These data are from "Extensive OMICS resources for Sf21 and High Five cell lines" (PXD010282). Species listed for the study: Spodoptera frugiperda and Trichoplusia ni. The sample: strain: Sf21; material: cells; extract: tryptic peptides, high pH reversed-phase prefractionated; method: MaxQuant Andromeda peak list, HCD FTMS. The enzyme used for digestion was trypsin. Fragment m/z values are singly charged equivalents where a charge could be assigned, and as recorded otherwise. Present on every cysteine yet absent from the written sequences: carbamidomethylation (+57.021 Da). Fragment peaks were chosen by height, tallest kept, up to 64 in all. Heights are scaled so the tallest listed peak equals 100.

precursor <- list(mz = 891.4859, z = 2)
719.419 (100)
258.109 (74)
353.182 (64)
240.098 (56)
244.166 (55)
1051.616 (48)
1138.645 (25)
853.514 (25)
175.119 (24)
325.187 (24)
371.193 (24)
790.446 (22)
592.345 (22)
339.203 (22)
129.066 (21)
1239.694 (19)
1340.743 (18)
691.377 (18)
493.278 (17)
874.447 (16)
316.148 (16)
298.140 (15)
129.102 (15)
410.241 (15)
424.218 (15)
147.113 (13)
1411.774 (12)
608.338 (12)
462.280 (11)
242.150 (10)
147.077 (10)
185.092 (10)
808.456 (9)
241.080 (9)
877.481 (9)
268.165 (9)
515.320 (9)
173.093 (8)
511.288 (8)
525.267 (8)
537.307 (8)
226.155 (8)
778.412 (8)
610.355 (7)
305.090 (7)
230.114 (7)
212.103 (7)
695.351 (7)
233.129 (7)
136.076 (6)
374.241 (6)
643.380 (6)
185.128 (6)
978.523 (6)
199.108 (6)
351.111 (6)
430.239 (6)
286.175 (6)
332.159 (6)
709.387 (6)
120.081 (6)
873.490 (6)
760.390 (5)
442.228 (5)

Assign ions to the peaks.
129.102 y1-H2O, 147.113 y1, 173.093 int. AT, 185.092 int. SP, 185.128 int. LA, 199.108 int. PT, 226.155 y2-H2O, 230.114 a2, 240.098 b2-H2O, 241.080 b2-NH3, 242.150 int. QL, 244.166 y2, 258.109 b2, 268.165 int. LAT-H2O, 286.175 int. LAT, 339.203 int. PLQ, 353.182 b3-H2O, 371.193 b3, 410.241 int. PLQA, 424.218 b4-H2O, 442.228 b4, 511.288 int. PLQAT, 515.320 y5, 525.267 b5-H2O, 537.307 int. PTPLQ, 608.338 int. PTPLQA, 610.355 int. PLQATV, 643.380 y6, 853.514 y8, 1051.616 y10, 1138.645 y11, 1239.694 y12, 1340.743 y13, 1411.774 y14

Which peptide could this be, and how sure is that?
  EQLATTSPTPLQATVPK, 99%

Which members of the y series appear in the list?
y1, y2, y5, y6, y8, y10, y11, y12, y13 and y14.

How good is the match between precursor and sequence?
With a calculated m/z of 891.4858, the error comes to +0.1 ppm.

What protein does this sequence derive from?
Homeobox protein cut isoform X1 (LOC118274534, A0A9R0EP21, Spodoptera frugiperda), residues 55 to 71; the same sequence is also encoded elsewhere (other genes: 1).